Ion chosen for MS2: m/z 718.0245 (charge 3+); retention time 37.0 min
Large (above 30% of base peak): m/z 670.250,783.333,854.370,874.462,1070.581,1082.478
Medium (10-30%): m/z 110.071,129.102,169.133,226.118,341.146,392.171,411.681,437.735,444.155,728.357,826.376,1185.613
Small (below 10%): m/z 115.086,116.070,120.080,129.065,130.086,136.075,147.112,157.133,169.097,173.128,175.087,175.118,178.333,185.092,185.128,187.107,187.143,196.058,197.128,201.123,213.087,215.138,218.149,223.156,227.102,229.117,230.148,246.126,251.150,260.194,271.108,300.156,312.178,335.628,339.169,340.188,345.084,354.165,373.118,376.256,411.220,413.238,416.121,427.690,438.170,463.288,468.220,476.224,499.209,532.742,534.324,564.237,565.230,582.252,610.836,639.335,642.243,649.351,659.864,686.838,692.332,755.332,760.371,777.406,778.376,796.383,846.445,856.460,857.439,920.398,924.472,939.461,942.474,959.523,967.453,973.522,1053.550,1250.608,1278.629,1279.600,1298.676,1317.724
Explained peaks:
y1+ +K 147.112
y3+ +TK 376.256
y4+ +S 463.288
y5+ +A 534.324
y6+ +D 649.351
y7+ +Q 777.406
y8+ +P 874.462
y8++ 437.735
y9+ +V 973.522
y10+ +P 1070.581
y11+ +D 1185.613
b4+ 373.118
b5+ +A 444.155
b7+ +PE 670.250
b8+ +L 783.333
b9+ +A 854.370
b10+ +L 967.453
b11+ +D 1082.478
y1-H2O+ 129.102
y1-NH3+ 130.086
y8-H2O+ 856.460
y8-NH3+ 857.439
y10-NH3+ 1053.550
y16-NH3++ 846.445
a9+ 826.376
a10+ 939.461
int. LA-CO 157.133
int. AP 169.097
int. PV-CO 169.133
int. DP-CO 185.092
int. LA 185.128
int. PV 197.128
int. LD-CO 201.123
int. DP 213.087
int. PQ 226.118
int. PE 227.102
int. LD 229.117
int. TK 230.148
int. ALD 300.156
int. PEL 340.188
int. PQD 341.146
int. APEL 411.220
int. LALD 413.238
int. PELALD 639.335
Peptide candidates:
1. M(+15.99)GGE(-18.01)APELALDPVPQDASTKK 0.80
2. M(+15.99)GGEAPE(-18.01)LALDPVPQDASTKK 0.05
Source protein: Apoptosis regulator BAX (BAX, Q07812); Location: 38-58; Organism: Homo sapiens

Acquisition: The sample analysed here came from Homo sapiens. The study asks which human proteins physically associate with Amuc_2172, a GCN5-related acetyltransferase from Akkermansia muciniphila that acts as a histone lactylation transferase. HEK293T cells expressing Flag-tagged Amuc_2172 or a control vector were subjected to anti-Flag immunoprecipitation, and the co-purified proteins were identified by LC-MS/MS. Sample conditions: strain: HEK293T; material: cells; genotype: control vector; treatment: control (empty vector); extract: anti-Flag immunoprecipitation. Peptides were produced with trypsin as the protease. How were the spectra acquired? On Orbitrap Fusion Lumos, using HCD.